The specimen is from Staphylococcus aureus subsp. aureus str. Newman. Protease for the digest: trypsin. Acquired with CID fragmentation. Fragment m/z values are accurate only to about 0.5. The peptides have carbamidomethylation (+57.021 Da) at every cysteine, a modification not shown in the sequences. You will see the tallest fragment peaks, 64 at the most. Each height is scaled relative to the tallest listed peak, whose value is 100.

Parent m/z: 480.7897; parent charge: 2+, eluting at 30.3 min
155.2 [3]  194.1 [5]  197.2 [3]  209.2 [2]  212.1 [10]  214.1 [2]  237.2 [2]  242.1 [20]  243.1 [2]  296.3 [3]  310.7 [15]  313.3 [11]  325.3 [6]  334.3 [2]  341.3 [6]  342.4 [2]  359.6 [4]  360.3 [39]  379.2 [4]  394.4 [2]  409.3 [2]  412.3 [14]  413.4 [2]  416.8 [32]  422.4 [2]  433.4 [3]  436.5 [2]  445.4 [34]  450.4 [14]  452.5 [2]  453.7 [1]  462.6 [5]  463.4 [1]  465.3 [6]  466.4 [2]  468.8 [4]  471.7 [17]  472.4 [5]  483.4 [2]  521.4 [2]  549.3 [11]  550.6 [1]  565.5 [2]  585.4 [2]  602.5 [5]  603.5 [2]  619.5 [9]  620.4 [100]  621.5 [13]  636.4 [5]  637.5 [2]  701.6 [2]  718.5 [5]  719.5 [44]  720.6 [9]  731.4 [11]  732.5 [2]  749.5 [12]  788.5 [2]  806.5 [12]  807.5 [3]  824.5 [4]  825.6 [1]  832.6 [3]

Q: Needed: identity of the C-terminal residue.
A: K (lysine).

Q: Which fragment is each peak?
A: {"155.2": "y1 +K(+8.01)", "212.1": "y2 +G", "325.3": "y3 +I", "412.3": "y4 +S", "620.4": "y6 +HA", "310.7": "y6++", "719.5": "y7 +V", "360.3": "y7++", "832.6": "y8 +I", "416.8": "y8++", "445.4": "y9++ +G", "341.3": "b4", "549.3": "b6 +HA", "636.4": "b7 +S", "749.5": "b8 +I", "806.5": "b9 +G", "194.1": "y2-H2O", "465.3": "y5-H2O", "602.5": "y6-H2O", "731.4": "b8-H2O", "788.5": "b9-H2O", "313.3": "a4", "450.4": "a5", "521.4": "a6", "242.1": "b3 or y5++", "471.7": "p-H2O++", "413.4": "y4 isotope", "603.5": "y6-H2O isotope", "621.5": "y6 isotope", "637.5": "b7 isotope", "720.6": "y7 isotope", "732.5": "b8-H2O isotope", "807.5": "b9 isotope"}

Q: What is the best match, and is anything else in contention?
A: AGIVHASIGK(+8.01) - 99%

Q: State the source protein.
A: Large ribosomal subunit protein uL1 (rplA, A6QEJ0), residues 168 to 177.